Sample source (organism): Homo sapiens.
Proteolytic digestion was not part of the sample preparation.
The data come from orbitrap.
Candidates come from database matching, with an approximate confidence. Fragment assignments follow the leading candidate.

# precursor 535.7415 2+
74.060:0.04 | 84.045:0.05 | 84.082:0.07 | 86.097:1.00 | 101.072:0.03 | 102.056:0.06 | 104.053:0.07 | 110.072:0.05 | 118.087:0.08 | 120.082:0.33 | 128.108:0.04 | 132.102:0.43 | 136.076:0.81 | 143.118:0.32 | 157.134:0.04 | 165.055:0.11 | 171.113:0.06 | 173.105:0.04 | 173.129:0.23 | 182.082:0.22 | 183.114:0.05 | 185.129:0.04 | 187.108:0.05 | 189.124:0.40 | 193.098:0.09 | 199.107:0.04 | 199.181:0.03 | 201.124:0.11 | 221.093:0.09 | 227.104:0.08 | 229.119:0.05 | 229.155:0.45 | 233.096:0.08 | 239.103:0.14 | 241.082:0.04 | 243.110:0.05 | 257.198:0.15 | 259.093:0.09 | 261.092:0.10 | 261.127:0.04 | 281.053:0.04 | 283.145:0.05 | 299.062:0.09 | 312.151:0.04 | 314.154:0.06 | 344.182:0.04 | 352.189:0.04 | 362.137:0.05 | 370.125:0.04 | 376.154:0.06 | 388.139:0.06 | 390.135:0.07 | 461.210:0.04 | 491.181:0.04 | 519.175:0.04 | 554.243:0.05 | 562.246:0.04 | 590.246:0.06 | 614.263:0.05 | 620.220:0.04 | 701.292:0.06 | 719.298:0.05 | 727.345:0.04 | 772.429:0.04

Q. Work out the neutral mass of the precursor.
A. 1069.468 Da, i.e. (m/z − 1.00728) × 2.

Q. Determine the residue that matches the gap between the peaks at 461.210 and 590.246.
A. The difference is 129.036, which corresponds to glutamate (E), residue mass 129.043.

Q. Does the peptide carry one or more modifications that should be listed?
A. None to report.

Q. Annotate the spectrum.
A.
imm L/I	86.097
imm Y	136.076
y1	132.102
y2	189.124
a2	173.129
b2	201.124
internal ME	261.092
internal YG-CO	193.098
internal EE	259.093
internal YG	221.093
internal TM	233.096
imm M	104.053
internal MEE	390.135
internal EEE	388.139
imm E	102.056
b5	590.246
b3-H2O	314.154
b6-H2O	701.292
y2-H2O	171.113
internal TME	362.137
b6	719.298
imm E-H2O	84.045
b2-H2O	183.114
b4	461.210
imm T	74.060
internal TMEE	491.181
y3	352.189
internal EE-H2O	241.082
internal EEE-H2O	370.125
internal MEEE	519.175

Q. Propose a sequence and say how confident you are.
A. VTMEEEYGL (very high, 99%)

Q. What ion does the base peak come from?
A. Identity of m/z 86.097: imm L/I - the immonium ion of leucine or isoleucine.